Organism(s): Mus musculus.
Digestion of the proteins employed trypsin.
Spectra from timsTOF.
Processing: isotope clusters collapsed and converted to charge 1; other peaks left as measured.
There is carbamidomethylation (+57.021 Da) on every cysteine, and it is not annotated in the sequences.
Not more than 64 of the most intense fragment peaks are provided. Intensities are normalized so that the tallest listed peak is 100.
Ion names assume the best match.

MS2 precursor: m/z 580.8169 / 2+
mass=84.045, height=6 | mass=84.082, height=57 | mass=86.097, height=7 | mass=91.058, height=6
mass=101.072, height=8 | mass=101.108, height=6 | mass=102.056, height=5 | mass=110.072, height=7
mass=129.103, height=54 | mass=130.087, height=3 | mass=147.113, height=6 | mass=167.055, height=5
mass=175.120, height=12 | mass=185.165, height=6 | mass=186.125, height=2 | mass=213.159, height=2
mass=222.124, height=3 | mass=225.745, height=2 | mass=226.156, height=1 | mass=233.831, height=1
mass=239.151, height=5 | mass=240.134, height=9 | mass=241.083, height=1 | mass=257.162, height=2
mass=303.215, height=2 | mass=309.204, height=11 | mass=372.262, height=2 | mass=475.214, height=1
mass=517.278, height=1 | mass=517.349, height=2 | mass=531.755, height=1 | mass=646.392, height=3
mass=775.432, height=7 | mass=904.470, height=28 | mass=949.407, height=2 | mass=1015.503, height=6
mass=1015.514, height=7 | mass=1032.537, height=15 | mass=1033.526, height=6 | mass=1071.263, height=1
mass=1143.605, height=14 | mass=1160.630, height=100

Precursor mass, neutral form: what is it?
1159.619 Da [(m/z − 1.00728) × 2].

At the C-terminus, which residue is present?
R, that is, arginine.

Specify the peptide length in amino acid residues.
It contains 9 residues.

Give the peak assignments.
84.045  imm. E-18
84.082  imm. K-17
86.097  imm. L/I
101.072  imm. Q
101.108  a1
102.056  imm. E
175.120  y1
239.151  b2-18
240.134  b2-17
257.162  b2
303.215  y2
517.349  y4
646.392  y5
775.432  y6
904.470  y7
1015.503  y8-17
1032.537  y8
1160.630  precursor

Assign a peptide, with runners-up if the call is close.
KQEEELTKR (confidence 99%)